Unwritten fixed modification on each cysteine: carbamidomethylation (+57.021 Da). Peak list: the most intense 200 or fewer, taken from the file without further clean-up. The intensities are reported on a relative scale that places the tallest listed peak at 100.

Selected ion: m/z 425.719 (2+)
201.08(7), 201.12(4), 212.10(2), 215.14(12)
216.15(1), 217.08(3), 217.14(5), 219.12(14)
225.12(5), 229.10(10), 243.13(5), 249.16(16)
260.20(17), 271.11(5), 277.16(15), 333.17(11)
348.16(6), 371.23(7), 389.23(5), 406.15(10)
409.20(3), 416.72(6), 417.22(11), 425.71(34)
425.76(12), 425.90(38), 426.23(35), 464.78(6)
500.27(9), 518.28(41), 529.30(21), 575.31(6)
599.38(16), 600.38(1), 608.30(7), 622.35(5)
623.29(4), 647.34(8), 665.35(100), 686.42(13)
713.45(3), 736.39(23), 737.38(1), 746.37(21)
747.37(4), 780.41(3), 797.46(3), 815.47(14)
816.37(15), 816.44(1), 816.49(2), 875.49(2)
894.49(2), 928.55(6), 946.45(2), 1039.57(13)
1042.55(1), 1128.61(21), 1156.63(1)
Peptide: NAFEELK
Reliability: 99%
Calculated mass: 849.4232 Da | Matched intensity: 37% | From protein: Apolipoprotein M (GSONMT00052017001, A0A060YU50) | Protein's organism: Oncorhynchus mykiss
Peaks accounted for: {"260.20": "y2", "389.23": "y3", "518.28": "y4", "665.35": "y5", "736.39": "y6", "371.23": "y3-18", "500.27": "y4-18", "647.34": "y5-18", "416.72": "prec-18^2+", "425.71": "prec^2+"}

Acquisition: Source organism: Oncorhynchus mykiss. Recorded for this sample: material: posterior intestinal mucosa; treatment: mock exposure (sterile tryptic soya broth); time: 3 days post exposure; extract: FASP tryptic digest. The protease here was trypsin. MS used: TripleTOF 5600.